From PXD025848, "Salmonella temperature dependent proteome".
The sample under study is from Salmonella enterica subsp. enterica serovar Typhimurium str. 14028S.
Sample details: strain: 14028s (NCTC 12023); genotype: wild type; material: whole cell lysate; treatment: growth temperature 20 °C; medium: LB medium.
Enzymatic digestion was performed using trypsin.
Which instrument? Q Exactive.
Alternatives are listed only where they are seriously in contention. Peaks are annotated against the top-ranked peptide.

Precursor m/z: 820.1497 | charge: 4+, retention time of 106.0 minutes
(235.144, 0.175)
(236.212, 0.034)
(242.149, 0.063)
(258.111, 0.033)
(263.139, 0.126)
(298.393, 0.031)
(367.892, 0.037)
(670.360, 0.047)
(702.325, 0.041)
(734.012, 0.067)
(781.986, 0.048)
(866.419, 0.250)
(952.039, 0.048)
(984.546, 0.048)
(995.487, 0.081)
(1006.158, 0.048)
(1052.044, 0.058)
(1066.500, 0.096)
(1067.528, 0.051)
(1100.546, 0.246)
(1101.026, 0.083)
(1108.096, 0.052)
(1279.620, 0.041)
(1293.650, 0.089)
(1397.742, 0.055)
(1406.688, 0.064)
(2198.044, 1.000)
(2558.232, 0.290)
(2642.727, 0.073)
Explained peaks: 235.144: a2, 242.149: int(LQ), 258.111: int(AGE), 263.139: b2, 866.419: y7, 1066.500: y9, 1279.620: y22²⁺, 2198.044: y19, 2558.232: y22
ID: VYTAGEVFNVPGHSEFHLQVAEPASYLC(cam)R
Confidence: probable
Mods: carbamidomethylation on C28
Elemental formula: C148H217N39O44S
Error: +1.1 ppm
Cleavages seen: 5 of 28
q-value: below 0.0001
Measured neutral mass: 3276.570 Da